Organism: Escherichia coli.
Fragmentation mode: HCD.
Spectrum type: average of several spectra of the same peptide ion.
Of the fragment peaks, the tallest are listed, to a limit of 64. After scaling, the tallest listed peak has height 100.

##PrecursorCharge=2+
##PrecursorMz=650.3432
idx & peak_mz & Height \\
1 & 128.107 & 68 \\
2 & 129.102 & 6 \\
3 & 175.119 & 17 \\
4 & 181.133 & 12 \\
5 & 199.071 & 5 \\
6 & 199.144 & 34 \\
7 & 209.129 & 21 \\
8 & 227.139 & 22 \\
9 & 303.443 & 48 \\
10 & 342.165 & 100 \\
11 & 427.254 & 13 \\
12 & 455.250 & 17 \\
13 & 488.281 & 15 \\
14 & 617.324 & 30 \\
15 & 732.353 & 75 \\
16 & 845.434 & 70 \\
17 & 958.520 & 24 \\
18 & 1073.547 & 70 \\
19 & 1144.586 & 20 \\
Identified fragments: 175.12: y1 +R, 488.28: y4 +ALE, 617.32: y5 +E, 732.35: y6 +D, 845.43: y7 +L, 958.52: y8 +L, 1073.55: y9 +D, 1144.59: y10 +A, 227.14: b2 +(ac)-LA, 342.17: b3 +D, 455.25: b4 +L, 209.13: b2-H2O, 128.11: a1, 199.14: a2, 427.25: a4
Candidate: (ac)-LADLLDEALER (0.99)
Chemical formula: C56H94N14O21 | Theoretical neutral mass: 1298.6718 Da | Intensity explained: 89% | Source protein: Arginine--tRNA ligase (argS, P11875) | Residues: 390-400 | Organism: Escherichia coli | Order taken from the database: A8-E10